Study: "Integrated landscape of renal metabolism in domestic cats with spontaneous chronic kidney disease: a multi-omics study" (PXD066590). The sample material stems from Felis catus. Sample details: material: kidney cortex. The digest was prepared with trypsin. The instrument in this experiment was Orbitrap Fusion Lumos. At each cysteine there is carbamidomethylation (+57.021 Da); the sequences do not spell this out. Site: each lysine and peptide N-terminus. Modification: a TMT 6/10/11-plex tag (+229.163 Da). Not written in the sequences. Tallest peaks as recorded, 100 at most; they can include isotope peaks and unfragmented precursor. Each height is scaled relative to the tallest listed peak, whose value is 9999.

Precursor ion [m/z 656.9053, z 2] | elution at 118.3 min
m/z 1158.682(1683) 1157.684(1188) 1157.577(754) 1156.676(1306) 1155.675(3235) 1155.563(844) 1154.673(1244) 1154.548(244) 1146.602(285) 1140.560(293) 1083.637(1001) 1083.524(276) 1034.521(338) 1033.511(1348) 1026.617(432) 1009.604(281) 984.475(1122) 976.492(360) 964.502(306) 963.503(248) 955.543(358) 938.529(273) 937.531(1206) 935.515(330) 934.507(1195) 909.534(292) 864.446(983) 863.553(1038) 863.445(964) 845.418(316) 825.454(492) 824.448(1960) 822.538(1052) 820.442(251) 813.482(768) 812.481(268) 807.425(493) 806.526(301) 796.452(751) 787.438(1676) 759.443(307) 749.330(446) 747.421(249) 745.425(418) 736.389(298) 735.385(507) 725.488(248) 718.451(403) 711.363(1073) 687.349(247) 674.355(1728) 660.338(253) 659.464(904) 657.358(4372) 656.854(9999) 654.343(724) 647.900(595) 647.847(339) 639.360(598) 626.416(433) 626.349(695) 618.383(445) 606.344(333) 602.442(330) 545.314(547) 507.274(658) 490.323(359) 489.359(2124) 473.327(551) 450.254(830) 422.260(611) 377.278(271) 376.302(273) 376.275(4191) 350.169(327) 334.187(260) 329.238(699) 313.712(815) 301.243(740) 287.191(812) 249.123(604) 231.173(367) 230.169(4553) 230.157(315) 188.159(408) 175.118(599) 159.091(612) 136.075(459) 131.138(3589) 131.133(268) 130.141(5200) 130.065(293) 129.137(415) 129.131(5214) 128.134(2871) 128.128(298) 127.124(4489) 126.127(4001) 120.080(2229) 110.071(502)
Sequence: GYGFGLIK
Confidence: firm
Mods: only the fixed ones
Molecular formula: C58[13C]8H103N11[15N]2O14
Calculated monoisotopic mass: 1311.7957 Da
Precursor mass error: +0.3 ppm
Residues whose order the peaks leave open: none
Explained peaks: [(129.131, "reporter"), (130.141, "reporter"), (230.169, "tag ion"), (127.124, "reporter"), (376.275, "y1"), (126.127, "reporter"), (131.138, "reporter"), (128.134, "reporter"), (120.080, "immonium F"), (489.359, "y2"), (824.448, "b6"), (937.531, "b7"), (711.363, "b5"), (863.553, "y6"), (659.464, "y4"), (450.254, "b2"), (287.191, "b1"), (796.452, "a6"), (654.343, "b4"), (626.349, "a4"), (507.274, "b3"), (422.260, "a2"), (647.900, "precursor-H2O²⁺"), (825.454, "b6 iso1"), (136.075, "immonium Y"), (1026.617, "y7"), (129.137, "reporter"), (231.173, "tag ion iso1"), (602.442, "y3"), (806.526, "y5"), (128.128, "reporter"), (909.534, "a7"), (938.529, "b7 iso1"), (377.278, "y1 iso1"), (131.133, "reporter")]